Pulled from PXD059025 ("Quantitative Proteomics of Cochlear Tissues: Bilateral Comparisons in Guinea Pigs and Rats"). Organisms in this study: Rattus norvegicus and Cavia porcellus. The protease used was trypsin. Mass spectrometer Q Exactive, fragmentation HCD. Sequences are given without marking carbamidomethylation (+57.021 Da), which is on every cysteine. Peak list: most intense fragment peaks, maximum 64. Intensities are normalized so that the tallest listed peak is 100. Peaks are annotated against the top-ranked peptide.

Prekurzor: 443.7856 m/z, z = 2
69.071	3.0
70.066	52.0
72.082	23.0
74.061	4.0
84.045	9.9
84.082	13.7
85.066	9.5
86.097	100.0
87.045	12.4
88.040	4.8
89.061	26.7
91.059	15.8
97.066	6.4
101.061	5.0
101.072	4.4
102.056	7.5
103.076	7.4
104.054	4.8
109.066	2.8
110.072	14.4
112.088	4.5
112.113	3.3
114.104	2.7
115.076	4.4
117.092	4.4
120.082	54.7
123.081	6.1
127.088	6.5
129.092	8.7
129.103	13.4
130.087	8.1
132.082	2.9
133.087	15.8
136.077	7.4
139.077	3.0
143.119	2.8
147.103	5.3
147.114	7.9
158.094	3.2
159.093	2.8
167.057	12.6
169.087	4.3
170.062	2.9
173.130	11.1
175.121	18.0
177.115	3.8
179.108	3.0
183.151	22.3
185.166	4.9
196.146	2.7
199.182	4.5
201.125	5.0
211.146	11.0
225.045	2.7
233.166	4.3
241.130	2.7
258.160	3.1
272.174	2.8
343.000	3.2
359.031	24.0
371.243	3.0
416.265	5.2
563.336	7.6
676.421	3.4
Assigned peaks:
m/z 175.121: y1
m/z 416.265: y4
m/z 563.336: y5
m/z 676.421: y6
m/z 211.146: b2
m/z 158.094: y1-17
m/z 183.151: a2
m/z 70.066: imm P
m/z 86.097: imm L/I
m/z 112.088: imm R-17
m/z 120.082: imm F
Top candidate: LPLFGLAR (strong)
Elemental formula: C43H71N11O9
Error: +14.7 ppm
Matched intensity: 42%
Cleavages seen: 4 of 7
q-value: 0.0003
From protein: Periaxin (Prx, Q63425)
Location: 1234-1241
Species: Rattus norvegicus
Neutral mass: 885.557 Da
Order not shown by the fragments: L1-P2, G5-A7